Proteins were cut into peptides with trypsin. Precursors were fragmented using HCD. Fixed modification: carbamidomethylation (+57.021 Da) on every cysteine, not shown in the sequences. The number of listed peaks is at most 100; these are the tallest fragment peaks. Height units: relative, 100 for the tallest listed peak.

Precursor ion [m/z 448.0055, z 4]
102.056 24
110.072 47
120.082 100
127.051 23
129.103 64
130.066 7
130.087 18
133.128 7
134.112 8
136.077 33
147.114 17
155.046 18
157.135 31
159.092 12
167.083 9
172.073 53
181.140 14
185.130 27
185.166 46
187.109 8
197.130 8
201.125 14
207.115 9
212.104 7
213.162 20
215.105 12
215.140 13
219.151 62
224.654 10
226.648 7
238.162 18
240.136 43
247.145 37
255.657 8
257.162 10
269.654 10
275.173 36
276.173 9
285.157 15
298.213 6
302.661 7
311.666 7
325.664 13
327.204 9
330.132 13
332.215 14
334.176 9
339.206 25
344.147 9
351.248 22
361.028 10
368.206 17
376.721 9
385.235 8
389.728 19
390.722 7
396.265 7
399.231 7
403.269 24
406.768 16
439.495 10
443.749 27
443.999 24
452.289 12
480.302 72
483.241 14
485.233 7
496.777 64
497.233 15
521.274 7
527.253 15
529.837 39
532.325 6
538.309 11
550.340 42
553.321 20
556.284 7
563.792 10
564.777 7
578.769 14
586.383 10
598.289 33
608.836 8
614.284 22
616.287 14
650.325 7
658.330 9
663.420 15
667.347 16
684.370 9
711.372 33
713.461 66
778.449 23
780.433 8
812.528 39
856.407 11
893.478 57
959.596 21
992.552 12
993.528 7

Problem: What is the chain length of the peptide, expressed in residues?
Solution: The peptide is 16 residues long.

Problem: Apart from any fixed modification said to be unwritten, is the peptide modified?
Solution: No.

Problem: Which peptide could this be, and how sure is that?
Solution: KKSPNELVDDLFKGAK, 0.99

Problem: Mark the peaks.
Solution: y1 147.114; y3 275.173; y4 403.269; y5 550.340; y6 663.420; y6^2 332.215; y7 778.449; y7^2 389.728; y8 893.478; y9 992.552; y9^2 496.777; y10^2 553.321; b2^2 129.103; b6 684.370; b7^2 399.231; b10^2 563.792; y1-NH3 130.087; y2-NH3 201.125; y3-H2O 257.162; y11-H2O^2 608.836; b3-NH3 327.204; b5-NH3^2 269.654; b6-NH3 667.347; b6-NH3^2 334.176; b7-NH3 780.433; b7-NH3^2 390.722; parent-NH3^4 443.749; int. VDD 330.132; int. DDL 344.147; E immonium 102.056; F immonium 120.082; parent-NH3^4 iso1 443.999

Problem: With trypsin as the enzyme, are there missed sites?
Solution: It contains 3, located after K1, K2 and K13.

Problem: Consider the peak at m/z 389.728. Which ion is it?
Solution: Peak m/z 389.728 -> y7^2: the last 7 residues (DLFKGAK), charge 2+.

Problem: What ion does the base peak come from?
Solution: The signal at m/z 120.082 is annotated F immonium: the immonium ion of phenylalanine.

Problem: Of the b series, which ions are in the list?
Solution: b2, b6, b7 and b10.